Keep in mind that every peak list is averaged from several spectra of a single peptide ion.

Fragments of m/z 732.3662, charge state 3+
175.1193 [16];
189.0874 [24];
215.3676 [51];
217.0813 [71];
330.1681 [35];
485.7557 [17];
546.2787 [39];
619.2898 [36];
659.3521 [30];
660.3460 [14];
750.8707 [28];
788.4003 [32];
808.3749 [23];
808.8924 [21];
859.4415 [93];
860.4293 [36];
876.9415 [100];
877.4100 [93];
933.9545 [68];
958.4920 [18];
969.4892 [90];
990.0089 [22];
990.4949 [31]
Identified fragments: {"y1": 175.1193, "y4": 546.2787, "y5": 659.3521, "y6": 788.4003, "y7": 859.4415, "y8": 958.4920, "y12^2": 750.8707, "y13^2": 808.3749, "y14^2": 876.9415, "y16^2": 990.0089, "y16^3": 660.3460, "b2": 217.0813, "b3": 330.1681, "b10^2": 619.2898, "a2": 189.0874, "y16^2 isotope": 990.4949}
First choice: SEIIHDREEQVAEIWNAR [0.99]
PTMs: none | Calculated mass: 2194.0767 Da | Intensity explained: 62% | Source protein: LPS-assembly protein LptD (lptD, P31554) | Residues: 185-202 | Protein's organism: Escherichia coli | Residues the ladder does not order: S1-E2, R7-Q10, W15-A17

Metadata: Sample species: Escherichia coli. Precursors were fragmented using HCD.